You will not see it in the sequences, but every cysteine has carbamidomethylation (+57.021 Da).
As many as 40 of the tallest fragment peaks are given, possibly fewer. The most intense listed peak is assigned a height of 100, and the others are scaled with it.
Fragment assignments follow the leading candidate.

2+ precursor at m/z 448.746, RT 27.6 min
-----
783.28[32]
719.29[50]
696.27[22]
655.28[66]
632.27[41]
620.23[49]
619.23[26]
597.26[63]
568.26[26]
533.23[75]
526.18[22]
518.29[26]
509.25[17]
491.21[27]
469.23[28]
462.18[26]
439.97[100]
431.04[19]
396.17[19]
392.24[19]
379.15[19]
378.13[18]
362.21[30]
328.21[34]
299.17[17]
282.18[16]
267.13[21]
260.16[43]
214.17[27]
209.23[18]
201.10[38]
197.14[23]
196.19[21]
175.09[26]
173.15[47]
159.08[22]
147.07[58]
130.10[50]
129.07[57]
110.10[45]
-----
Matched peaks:
* 147.07 = y1
* 260.16 = y2
* 518.29 = y4
* 655.28 = y5
* 328.21 = y5(2+)
* 379.15 = b3
* 129.07 = y1-H2O
* 362.21 = b3-NH3
* 491.21 = b4-NH3
* 619.23 = b5-H2O
* 214.17 = a2
* 439.97 = prec-H2O(2+)
* 110.10 = immonium H
Proposed peptide: QLHEELK
Confidence in the match: 99%
Not ruled out: none found
Modified residues: none
Chemical formula: C39H65N11O13
Theoretical neutral mass: 895.4763 Da
Share of listed intensity explained: 40%
Bonds covered: 4 of 6

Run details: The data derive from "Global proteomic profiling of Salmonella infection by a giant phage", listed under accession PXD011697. The sample was taken from Salmonella phage SPN3US. Sample conditions: material: cells; medium: M9CA medium with glucose. Protease used: trypsin. Source instrument: Orbitrap Fusion Lumos. Low-resolution MS/MS; allow 0.5 m/z on fragment masses.